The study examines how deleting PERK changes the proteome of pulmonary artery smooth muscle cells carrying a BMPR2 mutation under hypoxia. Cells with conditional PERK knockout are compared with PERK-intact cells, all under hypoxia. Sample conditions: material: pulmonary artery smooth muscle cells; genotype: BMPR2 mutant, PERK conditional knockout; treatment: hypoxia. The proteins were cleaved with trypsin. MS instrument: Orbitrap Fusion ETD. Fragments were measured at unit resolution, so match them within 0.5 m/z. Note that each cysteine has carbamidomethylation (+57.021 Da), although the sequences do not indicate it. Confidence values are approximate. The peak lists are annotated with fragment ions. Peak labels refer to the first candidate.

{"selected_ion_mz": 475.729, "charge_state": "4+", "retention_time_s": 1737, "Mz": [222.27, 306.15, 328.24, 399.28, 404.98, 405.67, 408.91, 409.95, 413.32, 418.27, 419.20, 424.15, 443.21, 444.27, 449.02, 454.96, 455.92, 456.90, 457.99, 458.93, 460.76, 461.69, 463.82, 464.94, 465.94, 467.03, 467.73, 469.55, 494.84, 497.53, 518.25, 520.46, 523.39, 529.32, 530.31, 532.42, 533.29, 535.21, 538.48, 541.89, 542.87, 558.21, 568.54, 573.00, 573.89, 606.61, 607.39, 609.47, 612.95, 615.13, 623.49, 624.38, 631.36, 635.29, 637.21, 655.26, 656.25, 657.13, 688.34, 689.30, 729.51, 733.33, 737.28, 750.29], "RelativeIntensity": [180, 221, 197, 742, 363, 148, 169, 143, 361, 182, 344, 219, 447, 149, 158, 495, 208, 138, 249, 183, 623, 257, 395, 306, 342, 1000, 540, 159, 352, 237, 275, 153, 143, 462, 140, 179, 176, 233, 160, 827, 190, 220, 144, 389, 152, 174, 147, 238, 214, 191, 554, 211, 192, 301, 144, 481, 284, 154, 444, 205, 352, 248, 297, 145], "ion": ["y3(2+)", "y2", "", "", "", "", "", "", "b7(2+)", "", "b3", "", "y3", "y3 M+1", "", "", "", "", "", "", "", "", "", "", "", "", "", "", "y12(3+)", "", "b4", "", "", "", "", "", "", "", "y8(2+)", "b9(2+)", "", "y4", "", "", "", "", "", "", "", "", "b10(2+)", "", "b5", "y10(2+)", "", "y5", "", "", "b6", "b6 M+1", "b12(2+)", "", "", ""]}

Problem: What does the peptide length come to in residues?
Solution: 15 residues.

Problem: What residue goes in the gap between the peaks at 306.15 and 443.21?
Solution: It works out to 137.06, which fits histidine (H) (residue mass 137.06).

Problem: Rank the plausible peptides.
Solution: FRDVLGHEQYPDHMR [very high, 99%]